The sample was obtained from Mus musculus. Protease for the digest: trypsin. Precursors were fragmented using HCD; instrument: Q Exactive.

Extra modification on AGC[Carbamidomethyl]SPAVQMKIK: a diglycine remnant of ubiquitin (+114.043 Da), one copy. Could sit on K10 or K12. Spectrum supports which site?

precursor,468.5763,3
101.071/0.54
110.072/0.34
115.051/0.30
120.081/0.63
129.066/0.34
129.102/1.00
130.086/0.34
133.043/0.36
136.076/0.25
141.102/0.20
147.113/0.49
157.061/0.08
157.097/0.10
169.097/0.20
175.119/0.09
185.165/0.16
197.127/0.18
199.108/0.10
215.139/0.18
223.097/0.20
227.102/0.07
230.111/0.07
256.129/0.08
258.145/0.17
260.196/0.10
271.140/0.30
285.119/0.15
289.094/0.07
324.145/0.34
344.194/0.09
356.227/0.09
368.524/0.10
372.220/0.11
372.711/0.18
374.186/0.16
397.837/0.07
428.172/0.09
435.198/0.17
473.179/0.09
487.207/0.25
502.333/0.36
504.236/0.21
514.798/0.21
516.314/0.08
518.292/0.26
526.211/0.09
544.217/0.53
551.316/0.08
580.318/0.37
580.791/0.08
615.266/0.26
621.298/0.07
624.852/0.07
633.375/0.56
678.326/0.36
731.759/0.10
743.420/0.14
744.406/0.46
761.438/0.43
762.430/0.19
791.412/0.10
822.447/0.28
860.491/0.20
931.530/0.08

site: K10 | peptide: AGC[Carbamidomethyl]SPAVQMK[GG]IK. y1 at 147.113 and y2 at 260.196 will fit K10 but will not fit K12.

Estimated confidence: 0.99
Identified fragments:
| m/z | ion |
|---|---|
| 147.113 | y1 |
| 260.196 | y2 |
| 502.333 | y3 |
| 633.375 | y4 |
| 761.438 | y5 |
| 860.491 | y6 |
| 931.530 | y7 |
| 514.798 | y8(2+) |
| 129.066 | b2 |
| 289.094 | b3 |
| 473.179 | b5 |
| 544.217 | b6 |
| 129.102 | y1-H2O |
| 130.086 | y1-NH3 |
| 744.406 | y5-NH3 |
| 372.711 | y5-NH3(2+) |
| 526.211 | b6-H2O |
| 101.071 | a2 |
| 256.129 | internal SPA |
| 133.043 | imm. C(cam) |